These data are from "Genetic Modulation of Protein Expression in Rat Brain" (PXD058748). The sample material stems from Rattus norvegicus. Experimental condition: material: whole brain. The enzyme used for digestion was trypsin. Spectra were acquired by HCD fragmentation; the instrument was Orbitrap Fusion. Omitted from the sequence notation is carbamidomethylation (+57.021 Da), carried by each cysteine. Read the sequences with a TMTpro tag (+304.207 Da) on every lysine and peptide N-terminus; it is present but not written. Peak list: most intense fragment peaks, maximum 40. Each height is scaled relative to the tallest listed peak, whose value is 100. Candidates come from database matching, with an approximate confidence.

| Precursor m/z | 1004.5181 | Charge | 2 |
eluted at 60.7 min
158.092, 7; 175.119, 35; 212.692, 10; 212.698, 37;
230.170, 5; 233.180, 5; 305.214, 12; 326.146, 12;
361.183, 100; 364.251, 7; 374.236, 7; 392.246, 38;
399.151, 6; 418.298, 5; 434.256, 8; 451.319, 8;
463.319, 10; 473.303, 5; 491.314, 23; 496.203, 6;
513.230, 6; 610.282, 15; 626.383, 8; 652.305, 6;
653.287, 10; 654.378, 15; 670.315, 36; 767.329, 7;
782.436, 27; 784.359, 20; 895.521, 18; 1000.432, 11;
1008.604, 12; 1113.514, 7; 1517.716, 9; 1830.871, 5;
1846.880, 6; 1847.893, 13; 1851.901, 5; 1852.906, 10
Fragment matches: {"y1": 175.12, "y3": 361.18, "y6": 670.32, "y7": 784.36, "y9": 1000.43, "y10": 1113.51, "y13": 1517.72, "b1": 392.25, "b2": 491.31, "b3": 654.38, "b4": 782.44, "b5": 895.52, "b6": 1008.60, "y1-NH3": 158.09, "y6-H2O": 652.31, "y6-NH3": 653.29, "y7-NH3": 767.33, "b2-H2O": 473.30, "a1": 364.25, "a2": 463.32, "a3": 626.38, "int. PDGE": 399.15, "int. PPDGE": 496.20, "intact tag": 305.21}
Interpretation: SVYQLLSENPPDGER (confidence 0.99)
Chemical formula: C81[13C]7H139N21[15N]2O30 | Precursor error: -0.9 ppm | Explained intensity: 73% | Backbone bonds with an ion: 10 of 14 | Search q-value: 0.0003 | Source protein: THO complex subunit 1 (Thoc1, A0ABK0LAE4) | Observed mass: 2007.022 Da